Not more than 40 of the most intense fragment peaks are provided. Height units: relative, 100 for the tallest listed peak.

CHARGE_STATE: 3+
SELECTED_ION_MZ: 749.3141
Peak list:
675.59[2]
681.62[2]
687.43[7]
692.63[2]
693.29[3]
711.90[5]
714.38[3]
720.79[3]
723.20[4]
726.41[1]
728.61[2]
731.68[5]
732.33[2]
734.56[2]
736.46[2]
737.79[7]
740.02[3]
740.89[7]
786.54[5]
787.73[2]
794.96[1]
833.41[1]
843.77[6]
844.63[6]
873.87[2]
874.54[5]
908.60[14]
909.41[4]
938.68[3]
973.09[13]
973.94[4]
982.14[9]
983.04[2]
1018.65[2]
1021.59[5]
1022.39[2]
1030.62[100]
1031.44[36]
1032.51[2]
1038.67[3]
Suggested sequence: SVDEEDSDYDLLNDDDKMK, probable
PTMs: none
Calculated monoisotopic mass: 2244.9216 Da
Mass error: -0.5 ppm
Matched intensity: 44%
Measured neutral mass: 2244.920 Da
Order not fixed by the main ion series: S1-V2, E5-K19
Ion assignments: 908.60: y15(2+), 973.09: y16(2+), 1030.62: y17(2+)

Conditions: The sample is from Magallana gigas. The sample: material: gill mitochondria; extract: phosphoprotein-enriched mitochondrial proteins. The sample was digested using trypsin. Fragments were measured at unit resolution, so match them within 0.5 m/z.